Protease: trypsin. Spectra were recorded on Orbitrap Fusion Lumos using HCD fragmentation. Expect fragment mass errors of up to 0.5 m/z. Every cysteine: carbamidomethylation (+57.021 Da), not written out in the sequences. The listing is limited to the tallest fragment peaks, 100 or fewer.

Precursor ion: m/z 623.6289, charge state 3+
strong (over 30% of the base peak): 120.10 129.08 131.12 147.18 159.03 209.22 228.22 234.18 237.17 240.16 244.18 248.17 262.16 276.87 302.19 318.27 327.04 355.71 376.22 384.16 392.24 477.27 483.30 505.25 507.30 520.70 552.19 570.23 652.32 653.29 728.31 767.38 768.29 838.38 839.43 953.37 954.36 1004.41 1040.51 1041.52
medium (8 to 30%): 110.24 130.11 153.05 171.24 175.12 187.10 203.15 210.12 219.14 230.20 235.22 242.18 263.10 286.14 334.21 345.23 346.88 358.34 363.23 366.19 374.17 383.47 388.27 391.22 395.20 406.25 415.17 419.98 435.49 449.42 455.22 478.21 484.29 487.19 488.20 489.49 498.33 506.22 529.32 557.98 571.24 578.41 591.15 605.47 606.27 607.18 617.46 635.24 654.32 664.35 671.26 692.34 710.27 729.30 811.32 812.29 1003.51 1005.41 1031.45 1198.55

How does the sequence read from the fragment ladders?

Precursor record: m/z 623.6289 | charge 3+ | neutral mass 1867.865 Da.

Reading the y ions from the C-terminus, with water plus a proton (19.018) as the start:
y1 147.18: +128.16 = K/Q
y2 248.17: +100.99 = T
y3 376.22: +128.05 = K/Q
y4 505.25: +129.03 = E
y5 652.32: +147.07 = F
y6 767.38: +115.06 = D
y7 838.38: +71.00 = A
y8 953.37: +114.99 = D
y9 1040.51: +87.14 = S
y11 1198.55: +158.04 = a gap (could be A + S, or G + T, in either order)
Intact peptide (MH+) less the final y ion: 670.32 = unidentified residues

From a start of one proton (1.007), the b ions read from the N-terminal end:
b2 237.17: +236.16 = a gap (could be H + V, in either order)
b3 384.16: +146.99 = tentatively F, or M(+15.99)
b4 483.30: +99.14 = V
b5 570.23: +86.93 = S
b6 671.26: +101.03 = T
b7 728.31: +57.05 = G
b(n) 1031.45: +303.14 = a gap (could be F + R, or M(+15.99) + R, in either order)

Joining the ladders at b 728.31 and y 1040.51: 101.06 = T

From these steps alone: [236.16 Da][146.99 Da]VSTGTSDADFE(K/Q)T(K/Q).

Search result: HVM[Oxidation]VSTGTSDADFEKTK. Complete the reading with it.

HV weighs 236.127, for the gap of 236.16.
M[Oxidation] weighs 147.035, for the gap of 146.99.
The whole peptide comes to 1867.862 Da, against 1867.865 measured.

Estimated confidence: confident, 99%
Labelled peaks:
147.18  y1 +K
248.17  y2 +T
376.22  y3 +K
505.25  y4 +E
652.32  y5 +F
767.38  y6 +D
838.38  y7 +A
953.37  y8 +D
477.27  y8^2
1040.51  y9 +S
520.70  y9^2
1198.55  y11 +GT
237.17  b2 +HV
384.16  b3 +M[Oxidation]
483.30  b4 +V
242.18  b4^2
570.23  b5 +S
671.26  b6 +T
728.31  b7 +G
415.17  b8^2 +T
1031.45  b10 +SD
129.08  y1-H2O
219.14  b2-H2O
710.27  b7-H2O
406.25  b8-H2O^2
455.22  a4
552.19  b11^2 or b5-H2O
811.32  b15^2 or b8-H2O
120.10  F immonium
484.29  b4 M+1
729.30  b7 M+1
768.29  y6 M+1
839.43  y7 M+1
954.36  y8 M+1
1041.52  y9 M+1